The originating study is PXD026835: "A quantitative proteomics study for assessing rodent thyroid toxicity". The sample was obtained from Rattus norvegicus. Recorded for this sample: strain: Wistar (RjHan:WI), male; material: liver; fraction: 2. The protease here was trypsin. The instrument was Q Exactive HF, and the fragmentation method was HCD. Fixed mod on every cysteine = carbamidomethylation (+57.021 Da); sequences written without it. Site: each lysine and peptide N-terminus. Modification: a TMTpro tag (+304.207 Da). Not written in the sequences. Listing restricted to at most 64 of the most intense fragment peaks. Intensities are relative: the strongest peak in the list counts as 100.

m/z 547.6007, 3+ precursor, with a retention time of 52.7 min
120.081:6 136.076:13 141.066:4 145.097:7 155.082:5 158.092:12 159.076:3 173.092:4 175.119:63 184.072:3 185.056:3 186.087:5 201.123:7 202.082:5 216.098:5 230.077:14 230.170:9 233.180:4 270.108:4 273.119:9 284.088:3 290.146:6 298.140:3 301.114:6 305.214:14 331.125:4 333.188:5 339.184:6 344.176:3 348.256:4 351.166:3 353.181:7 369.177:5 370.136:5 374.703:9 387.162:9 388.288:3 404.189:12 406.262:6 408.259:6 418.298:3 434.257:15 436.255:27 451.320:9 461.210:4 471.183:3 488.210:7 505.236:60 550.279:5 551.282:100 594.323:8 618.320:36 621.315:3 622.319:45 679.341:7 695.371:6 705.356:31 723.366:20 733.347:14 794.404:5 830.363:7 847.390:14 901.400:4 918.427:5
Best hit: MDATANDITNDR [near certain]
PTMs: only the fixed ones
Calculated monoisotopic mass: 1639.7796 Da
Share of listed intensity explained: 77%
Backbone bonds with an ion: 11 of 11
What each peak is: int(AT-CO) 145.097, int(AT-H2O) 155.082, y1-NH3 158.092, int(AT) 173.092, y1 175.119, int(AN) 186.087, int(ND-CO) 202.082, int(TN) 216.098, int(ND) 230.077, y2-NH3 273.119, y2 290.146, int(AND) 301.114, intact tag 305.214, int(TND) 331.125, y3-NH3 387.162, y3 404.189, a1 408.259, b1 436.255, y4-NH3 488.210, y4 505.236, b2 551.282, a3 594.323, y5 618.320, b3 622.319, a4 695.371, b4-H2O 705.356, b4 723.366, y6 733.347, b5 794.404, y7-NH3 830.363, y7 847.390, y8-NH3 901.400, y8 918.427